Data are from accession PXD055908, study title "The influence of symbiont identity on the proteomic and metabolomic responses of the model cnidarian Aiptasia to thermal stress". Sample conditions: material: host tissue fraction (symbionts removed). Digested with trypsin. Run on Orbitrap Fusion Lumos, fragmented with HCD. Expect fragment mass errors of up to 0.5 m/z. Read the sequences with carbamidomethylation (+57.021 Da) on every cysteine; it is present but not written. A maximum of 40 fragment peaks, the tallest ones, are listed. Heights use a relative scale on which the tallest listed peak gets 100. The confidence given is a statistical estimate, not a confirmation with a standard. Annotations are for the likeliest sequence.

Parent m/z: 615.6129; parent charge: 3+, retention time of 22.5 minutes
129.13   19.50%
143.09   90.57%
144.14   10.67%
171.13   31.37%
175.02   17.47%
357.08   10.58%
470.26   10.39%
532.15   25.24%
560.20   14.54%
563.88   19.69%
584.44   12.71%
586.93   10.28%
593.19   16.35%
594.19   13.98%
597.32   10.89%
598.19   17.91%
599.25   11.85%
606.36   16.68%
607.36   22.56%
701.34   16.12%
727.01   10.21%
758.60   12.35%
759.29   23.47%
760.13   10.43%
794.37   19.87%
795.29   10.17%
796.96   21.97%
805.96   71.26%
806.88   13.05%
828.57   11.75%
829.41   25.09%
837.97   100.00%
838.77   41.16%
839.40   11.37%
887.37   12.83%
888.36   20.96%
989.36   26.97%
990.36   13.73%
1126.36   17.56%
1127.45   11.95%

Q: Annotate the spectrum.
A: 175.02 y1 +R, 532.15 y4 +QND, 759.29 y6 +NI, 888.36 y7 +E, 989.36 y8 +T, 1126.36 y9 +H, 563.88 y9++, 701.34 y11++ +M(+15.99)Q, 758.60 y12++ +D, 794.37 y13++ +A, 837.97 y14++ +S, 887.37 y15++ +V, 171.13 b2 +AV, 470.26 b9-H2O++, 143.09 a2, 760.13 y6 M+1, 990.36 y8 M+1, 1127.45 y9 M+1

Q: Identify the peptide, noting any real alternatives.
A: AVSADM(+15.99)QHTENIQNDR
Confidence: 99%

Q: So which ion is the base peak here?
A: The m/z 837.97 peak is y14++, meaning the last 14 residues (SADMQHTENIQNDR), charge 2+.